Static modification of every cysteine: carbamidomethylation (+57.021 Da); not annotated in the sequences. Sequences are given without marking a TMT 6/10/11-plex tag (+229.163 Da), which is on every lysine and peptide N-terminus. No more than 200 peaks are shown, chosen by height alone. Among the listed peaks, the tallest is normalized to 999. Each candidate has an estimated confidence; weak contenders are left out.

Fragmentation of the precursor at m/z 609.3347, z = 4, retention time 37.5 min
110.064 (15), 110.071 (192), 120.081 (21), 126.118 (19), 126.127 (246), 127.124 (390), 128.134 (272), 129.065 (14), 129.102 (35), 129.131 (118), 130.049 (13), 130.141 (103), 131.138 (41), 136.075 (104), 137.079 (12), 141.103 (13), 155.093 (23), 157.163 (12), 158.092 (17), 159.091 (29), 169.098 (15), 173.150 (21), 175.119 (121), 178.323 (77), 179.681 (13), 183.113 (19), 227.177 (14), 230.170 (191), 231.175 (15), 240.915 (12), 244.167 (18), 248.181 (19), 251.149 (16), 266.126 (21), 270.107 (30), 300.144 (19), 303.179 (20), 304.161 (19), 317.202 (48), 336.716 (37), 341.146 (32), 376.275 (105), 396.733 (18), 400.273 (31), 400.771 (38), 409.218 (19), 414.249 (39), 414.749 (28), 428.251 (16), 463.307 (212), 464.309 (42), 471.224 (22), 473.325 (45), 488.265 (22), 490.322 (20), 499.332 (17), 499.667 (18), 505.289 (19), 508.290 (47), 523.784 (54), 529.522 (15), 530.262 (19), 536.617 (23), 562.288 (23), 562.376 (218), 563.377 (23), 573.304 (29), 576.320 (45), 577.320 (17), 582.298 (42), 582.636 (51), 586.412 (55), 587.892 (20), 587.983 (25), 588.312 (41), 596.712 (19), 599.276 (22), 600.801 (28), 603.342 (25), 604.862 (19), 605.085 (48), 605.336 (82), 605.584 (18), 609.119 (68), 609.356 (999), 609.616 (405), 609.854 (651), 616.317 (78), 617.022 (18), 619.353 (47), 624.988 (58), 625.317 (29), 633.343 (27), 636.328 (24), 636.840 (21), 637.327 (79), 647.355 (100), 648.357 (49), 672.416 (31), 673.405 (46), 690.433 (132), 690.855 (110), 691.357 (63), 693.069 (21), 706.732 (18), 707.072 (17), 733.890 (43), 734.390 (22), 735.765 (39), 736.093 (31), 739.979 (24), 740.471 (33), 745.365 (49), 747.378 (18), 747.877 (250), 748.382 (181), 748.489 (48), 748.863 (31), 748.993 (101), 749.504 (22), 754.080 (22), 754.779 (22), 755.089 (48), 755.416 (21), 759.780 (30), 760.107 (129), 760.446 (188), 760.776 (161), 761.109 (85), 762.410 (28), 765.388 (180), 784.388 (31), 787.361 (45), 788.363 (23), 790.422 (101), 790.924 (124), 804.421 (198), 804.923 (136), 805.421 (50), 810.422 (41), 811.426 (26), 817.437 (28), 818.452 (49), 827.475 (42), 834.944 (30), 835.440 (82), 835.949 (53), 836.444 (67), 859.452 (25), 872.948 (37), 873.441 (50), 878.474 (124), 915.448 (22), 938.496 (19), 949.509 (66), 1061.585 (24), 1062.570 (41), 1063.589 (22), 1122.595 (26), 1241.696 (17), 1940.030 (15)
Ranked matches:
1. SPSDEYKDNLHQVSK: 0.99
Chemical formula: C98[13C]12H175N24[15N]3O34
Precursor mass error: -0.5 ppm
Bonds covered: 10 of 14
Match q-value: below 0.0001
Protein: mRNA turnover protein 4 homolog (MRTO4, Q9UKD2)
Protein positions: 80-94
Stretches of unproven order: P2-D4, E5-K7
Peak assignments:
* 127.124 = reporter
* 128.134 = reporter
* 747.877 = b9^2
* 126.127 = reporter
* 562.376 = y3
* 463.307 = y2
* 804.421 = b10^2
* 110.071 = Imm-H
* 230.170 = intact tag
* 748.382 = b9^2+i
* 804.923 = b10^2+i
* 690.433 = y4
* 129.131 = reporter
* 690.855 = b8^2
* 376.275 = y1
* 136.075 = Imm-Y
* 130.141 = reporter
* 616.317 = b4
* 691.357 = b8^2+i
* 624.988 = b12^3
* 582.636 = b11^3+i
* 805.421 = b10^2+2i
* 317.202 = b1
* 673.405 = y4-NH3
* 576.320 = y8-H2O^2
* 582.298 = b11^3
* 464.309 = y2+i
* 131.138 = reporter
* 872.948 = b11^2
* 336.716 = y4-H2O^2
* 625.317 = b12^3+i
* 633.343 = b7^2
* 563.377 = y3+i
* 126.118 = reporter
* 231.175 = intact tag+i
* 137.079 = Imm-Y+i

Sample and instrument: Sample species: Homo sapiens. Recorded for this sample: material: cultured cells. The digesting enzyme was trypsin. Instrument = Orbitrap Fusion Lumos; fragmentation = HCD.